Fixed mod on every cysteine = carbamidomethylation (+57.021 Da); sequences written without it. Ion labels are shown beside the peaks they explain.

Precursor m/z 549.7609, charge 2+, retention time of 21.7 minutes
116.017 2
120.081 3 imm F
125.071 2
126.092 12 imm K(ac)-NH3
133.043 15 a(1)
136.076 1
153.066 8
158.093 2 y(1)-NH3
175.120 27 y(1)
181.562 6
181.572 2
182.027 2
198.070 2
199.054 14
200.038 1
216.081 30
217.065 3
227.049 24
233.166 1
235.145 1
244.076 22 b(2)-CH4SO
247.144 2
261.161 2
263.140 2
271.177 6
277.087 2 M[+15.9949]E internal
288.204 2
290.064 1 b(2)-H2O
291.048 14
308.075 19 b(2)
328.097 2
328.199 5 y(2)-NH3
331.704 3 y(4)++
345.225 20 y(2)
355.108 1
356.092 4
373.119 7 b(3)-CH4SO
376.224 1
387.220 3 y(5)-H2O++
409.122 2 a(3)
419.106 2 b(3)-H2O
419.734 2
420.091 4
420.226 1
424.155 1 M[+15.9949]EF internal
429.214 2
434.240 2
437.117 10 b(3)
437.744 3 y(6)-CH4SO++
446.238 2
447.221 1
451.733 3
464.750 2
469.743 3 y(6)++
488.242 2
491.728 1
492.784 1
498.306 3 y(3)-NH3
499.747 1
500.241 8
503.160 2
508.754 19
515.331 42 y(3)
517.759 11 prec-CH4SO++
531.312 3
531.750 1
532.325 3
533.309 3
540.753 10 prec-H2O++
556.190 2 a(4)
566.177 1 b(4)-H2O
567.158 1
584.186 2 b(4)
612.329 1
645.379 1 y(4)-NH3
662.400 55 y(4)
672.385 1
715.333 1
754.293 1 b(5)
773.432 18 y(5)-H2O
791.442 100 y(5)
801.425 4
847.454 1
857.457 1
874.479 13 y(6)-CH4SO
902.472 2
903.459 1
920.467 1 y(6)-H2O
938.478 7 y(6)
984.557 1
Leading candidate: CM[+15.9949]EFK[+42.0106]K[+42.0106]R, probability 0.90
Modifications: oxidation on M2, acetylation on K5 and acetylation on K6
Cleavages seen: 6 of 6
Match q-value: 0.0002
Protein's organism: Saccharomyces cerevisiae
Order not fixed by the main ion series: none

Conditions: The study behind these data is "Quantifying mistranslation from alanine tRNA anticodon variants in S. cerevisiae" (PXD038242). Source species: Saccharomyces cerevisiae. The study measures how much alanine is wrongly incorporated into yeast proteins when cells express one of 57 alanine tRNAs with altered anticodons. Each strain carries a single-copy plasmid with one tRNA variant under doxycycline induction, and the proteome is analysed by LC-MS/MS to detect substitutions of the codon-specified amino acid by alanine. The sample: material: cells; medium: medium lacking leucine and uracil. Cleavage enzyme: trypsin. Acquisition details: instrument Orbitrap Eclipse, fragmentation HCD.